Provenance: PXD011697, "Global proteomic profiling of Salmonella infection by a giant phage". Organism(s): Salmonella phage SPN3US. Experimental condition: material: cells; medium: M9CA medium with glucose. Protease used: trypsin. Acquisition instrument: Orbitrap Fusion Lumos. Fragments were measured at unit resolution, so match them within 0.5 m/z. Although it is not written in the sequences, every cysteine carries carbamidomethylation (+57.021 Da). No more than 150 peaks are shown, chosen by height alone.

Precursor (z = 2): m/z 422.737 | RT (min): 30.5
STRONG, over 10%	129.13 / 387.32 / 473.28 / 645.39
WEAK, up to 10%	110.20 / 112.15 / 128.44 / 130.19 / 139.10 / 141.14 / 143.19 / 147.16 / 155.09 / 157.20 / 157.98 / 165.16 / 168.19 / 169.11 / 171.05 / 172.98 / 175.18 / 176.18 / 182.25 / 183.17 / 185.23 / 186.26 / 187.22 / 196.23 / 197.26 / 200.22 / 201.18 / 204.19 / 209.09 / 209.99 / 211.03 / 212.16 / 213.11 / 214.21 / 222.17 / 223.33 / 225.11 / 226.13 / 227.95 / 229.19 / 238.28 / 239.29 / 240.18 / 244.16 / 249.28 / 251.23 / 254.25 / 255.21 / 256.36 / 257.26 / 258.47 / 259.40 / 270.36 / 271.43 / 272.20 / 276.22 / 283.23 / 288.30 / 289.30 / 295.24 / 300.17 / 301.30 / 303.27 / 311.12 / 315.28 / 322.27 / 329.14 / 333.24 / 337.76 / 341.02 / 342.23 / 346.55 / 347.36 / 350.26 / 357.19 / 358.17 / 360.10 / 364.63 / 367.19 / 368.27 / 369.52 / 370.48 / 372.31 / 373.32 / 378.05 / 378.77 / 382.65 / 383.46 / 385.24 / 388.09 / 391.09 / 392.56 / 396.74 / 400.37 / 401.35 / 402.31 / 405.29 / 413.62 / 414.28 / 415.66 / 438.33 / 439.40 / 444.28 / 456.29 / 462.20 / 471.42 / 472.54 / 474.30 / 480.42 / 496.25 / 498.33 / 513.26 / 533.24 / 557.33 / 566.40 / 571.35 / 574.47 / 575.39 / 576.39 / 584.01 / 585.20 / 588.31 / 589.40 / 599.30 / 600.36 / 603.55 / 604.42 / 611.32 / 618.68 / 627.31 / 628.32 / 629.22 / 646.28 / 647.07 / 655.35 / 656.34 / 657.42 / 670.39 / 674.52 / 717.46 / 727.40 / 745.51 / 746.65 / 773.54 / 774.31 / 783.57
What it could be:
  AKGDALNR | 0.99
Formula: C34H61N13O12; Neutral mass: 843.459 Da
Interpreted peaks: 175.18 -> y(1); 183.17 -> b(2)-17; 200.22 -> b(2); 272.20 -> y(2)-17; 387.32 -> y(7)(2+); 402.31 -> y(3); 473.28 -> y(4); 474.30 -> y(4) iso1; 588.31 -> y(5); 589.40 -> y(5) iso1; 628.32 -> y(6)-17; 629.22 -> y(6)-17 iso1; 645.39 -> y(6); 646.28 -> y(6) iso1